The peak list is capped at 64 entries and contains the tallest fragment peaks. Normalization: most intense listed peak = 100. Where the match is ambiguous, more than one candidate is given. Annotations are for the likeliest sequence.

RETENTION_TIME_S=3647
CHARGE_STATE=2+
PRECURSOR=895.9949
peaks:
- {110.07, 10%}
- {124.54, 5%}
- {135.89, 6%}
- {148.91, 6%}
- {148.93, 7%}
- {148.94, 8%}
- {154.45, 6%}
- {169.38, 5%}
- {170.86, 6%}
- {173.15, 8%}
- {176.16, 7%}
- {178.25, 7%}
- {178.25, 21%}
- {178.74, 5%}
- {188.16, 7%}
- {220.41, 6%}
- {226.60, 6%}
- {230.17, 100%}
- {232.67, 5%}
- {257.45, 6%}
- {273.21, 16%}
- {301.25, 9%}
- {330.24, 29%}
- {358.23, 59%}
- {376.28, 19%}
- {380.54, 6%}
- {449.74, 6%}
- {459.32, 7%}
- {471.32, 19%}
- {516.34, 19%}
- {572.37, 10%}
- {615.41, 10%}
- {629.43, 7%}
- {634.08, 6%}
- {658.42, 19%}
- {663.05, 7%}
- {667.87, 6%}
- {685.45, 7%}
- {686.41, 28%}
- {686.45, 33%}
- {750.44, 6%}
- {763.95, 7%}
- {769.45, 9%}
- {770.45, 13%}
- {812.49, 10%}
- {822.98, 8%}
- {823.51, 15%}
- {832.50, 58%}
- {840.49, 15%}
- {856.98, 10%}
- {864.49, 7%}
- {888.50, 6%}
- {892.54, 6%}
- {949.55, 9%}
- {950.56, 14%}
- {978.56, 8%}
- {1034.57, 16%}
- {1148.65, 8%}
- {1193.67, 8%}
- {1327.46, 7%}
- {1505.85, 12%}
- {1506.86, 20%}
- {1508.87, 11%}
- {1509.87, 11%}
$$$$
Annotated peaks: 376.28 = y1 +K(tmt) | 750.44 = y5 | 358.23 = b1 +(tmt)-Q | 471.32 = b2 +L | 572.37 = b3 +T | 686.41 = b4 +N | 459.32 = y2-CH4SO | 516.34 = y3-CH4SO | 629.43 = y4-CH4SO | 686.45 = y5-CH4SO | 823.51 = y6-CH4SO | 769.45 = b5-CH4SO | 840.49 = b6-CH4SO | 1034.57 = b8-CH4SO | 330.24 = a1 | 658.42 = a4 | 110.07 = imm(H) | 230.17 = tag ion
Interpretation: (tmt)-QLTNM(ox)AHGLGM(ox)K(tmt) (0.99)
Modified residues: a TMT 6/10/11-plex tag on the N-terminus, oxidation on M5, oxidation on M11 and a TMT 6/10/11-plex tag on K12; Molecular formula: C70[13C]8H133N19[15N]2O22S2; Calculated monoisotopic mass: 1789.9585 Da; Mass error: +9.4 ppm; Matched intensity: 49%; Backbone bonds with an ion: 6 of 11; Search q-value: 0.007; Order taken from the database: M5-H7, G8-M11

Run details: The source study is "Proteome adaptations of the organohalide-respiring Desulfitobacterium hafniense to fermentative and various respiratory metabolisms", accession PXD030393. Sample: Desulfitobacterium hafniense DCB-2. Sample conditions: strain: DCB-2; material: cells; extract: OFF-Gel peptide fraction; fraction: 12. The digest was prepared with trypsin. These are HCD spectra acquired on Orbitrap Fusion Lumos.